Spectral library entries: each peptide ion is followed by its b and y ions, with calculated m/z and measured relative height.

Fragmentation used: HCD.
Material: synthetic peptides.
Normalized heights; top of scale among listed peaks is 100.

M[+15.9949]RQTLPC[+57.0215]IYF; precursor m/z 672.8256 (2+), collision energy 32
-----
166.086,14.4 (y1)
323.671,6.3 (b5²⁺)
329.150,42.9 (y2)
372.197,9.4 (b6²⁺)
452.212,14.0 (b7²⁺)
508.754,6.8 (b8²⁺)
533.250,10.5 (b4)
646.334,100.0 (b5)
699.317,12.5 (y5)
812.401,40.5 (y6)
903.418,49.7 (b7)
1016.502,54.3 (b8)
-----

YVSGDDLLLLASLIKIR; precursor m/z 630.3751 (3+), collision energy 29
-----
175.119,3.6 (y1)
263.139,26.1 (b2)
288.203,2.8 (y2)
321.737,0.4 (y5²⁺)
350.171,2.5 (b3)
365.253,1.1 (y6²⁺)
400.771,0.9 (y7²⁺)
416.298,5.3 (y3)
457.313,2.3 (y8²⁺)
513.855,3.4 (y9²⁺)
529.382,5.1 (y4)
570.397,4.3 (y10²⁺)
626.939,3.3 (y11²⁺)
637.246,0.3 (b6)
642.466,3.8 (y5)
684.453,3.7 (y12²⁺)
729.498,14.4 (y6)
741.966,2.3 (y13²⁺)
750.330,0.6 (b7)
770.477,8.5 (y14²⁺)
800.535,27.0 (y7)
813.993,100.0 (y15²⁺)
863.527,8.5 (y16²⁺)
913.619,23.7 (y8)
976.499,0.7 (b9)
1026.703,18.4 (y9)
1139.787,7.6 (y10)
1252.871,0.7 (y11)
1367.898,0.3 (y12)
-----

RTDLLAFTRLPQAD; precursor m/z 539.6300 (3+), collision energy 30
-----
134.045,21.1 (y1)
205.082,26.3 (y2)
258.156,0.5 (b2)
300.179,2.6 (b5²⁺)
333.140,1.3 (y3)
335.698,4.1 (b6²⁺)
373.183,12.0 (b3)
409.232,0.7 (b7²⁺)
430.193,11.5 (y4)
459.756,1.1 (b8²⁺)
486.267,43.1 (b4)
537.806,43.0 (b9²⁺)
543.277,3.3 (y5)
594.348,34.7 (b10²⁺)
599.351,35.4 (b5)
642.875,5.7 (b11²⁺)
670.388,33.5 (b6)
699.378,4.8 (y6)
706.904,100.0 (b12²⁺)
742.423,16.4 (b13²⁺)
800.426,15.6 (y7)
817.457,3.7 (b7)
947.495,13.1 (y8)
1018.532,7.8 (y9)
-----